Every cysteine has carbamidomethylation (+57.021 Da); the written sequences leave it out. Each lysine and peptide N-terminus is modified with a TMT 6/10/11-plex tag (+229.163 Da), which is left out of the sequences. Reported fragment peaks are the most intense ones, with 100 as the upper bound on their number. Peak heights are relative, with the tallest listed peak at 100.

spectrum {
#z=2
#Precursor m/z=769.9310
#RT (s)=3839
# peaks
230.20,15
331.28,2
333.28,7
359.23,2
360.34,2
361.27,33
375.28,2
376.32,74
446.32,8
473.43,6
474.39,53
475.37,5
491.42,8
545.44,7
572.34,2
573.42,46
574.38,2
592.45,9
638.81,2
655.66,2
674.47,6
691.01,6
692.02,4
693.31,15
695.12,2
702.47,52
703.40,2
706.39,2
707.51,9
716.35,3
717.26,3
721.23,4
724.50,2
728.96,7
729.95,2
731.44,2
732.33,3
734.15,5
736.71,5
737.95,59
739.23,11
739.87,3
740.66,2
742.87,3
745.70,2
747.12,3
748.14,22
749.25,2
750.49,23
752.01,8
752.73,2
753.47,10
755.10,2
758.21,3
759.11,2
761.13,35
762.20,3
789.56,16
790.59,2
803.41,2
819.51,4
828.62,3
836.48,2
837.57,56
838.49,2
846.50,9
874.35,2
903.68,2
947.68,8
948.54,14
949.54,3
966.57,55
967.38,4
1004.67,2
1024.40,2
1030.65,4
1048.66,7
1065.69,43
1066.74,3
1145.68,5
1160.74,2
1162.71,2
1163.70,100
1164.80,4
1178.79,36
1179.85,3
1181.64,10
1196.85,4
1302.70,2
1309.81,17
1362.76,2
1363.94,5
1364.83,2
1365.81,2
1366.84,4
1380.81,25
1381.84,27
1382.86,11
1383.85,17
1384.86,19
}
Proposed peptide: MLVESGTTDK (near certain)
Mods: only the fixed ones; Intensity explained: 67%; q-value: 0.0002; Source protein: E3 ubiquitin-protein ligase HERC2 (HERC2, O95714); Measured neutral mass: 1537.847 Da
Fragment matches: 333.28 a1 | 359.23 y1-NH3 | 361.27 b1 | 376.32 y1 | 446.32 a2 | 473.43 y2-H2O | 474.39 b2 | 475.37 b2 M+1 | 491.42 y2 | 545.44 a3 | 573.42 b3 | 592.45 y3 | 674.47 a4 | 693.31 y4 | 702.47 b4 | 703.40 b4 M+1 | 750.49 y5 | 761.13 p-H2O^2+ | 789.56 b5 | 790.59 b5 M+1 | 819.51 y6-H2O | 828.62 b6-H2O | 837.57 y6 | 838.49 y6 M+1 | 846.50 b6 | 947.68 b7 | 948.54 y7-H2O | 966.57 y7 | 967.38 y7 M+1 | 1030.65 b8-H2O | 1048.66 b8 | 1065.69 y8 | 1066.74 y8 M+1 | 1145.68 b9-H2O | 1160.74 y9-H2O | 1163.70 b9 | 1164.80 b9 M+1 | 1178.79 y9 | 1179.85 y9 M+1

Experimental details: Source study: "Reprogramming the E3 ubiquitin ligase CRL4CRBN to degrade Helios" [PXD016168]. The analysed material came from Homo sapiens. Recorded for this sample: run type: fraction series; strain: Jurkat; material: cells; health: T-cell acute lymphoblastic leukemia cell line; time: 4 hours; tmt channels: vehicle (DMSO) x3, ALV1 1 µM, ALV2 1 µM; fraction: 18. The protease used was trypsin. For these measurements the instrument was Orbitrap Fusion Lumos and fragmentation was done by CID. MS2 resolution: low (0.5 m/z tolerance).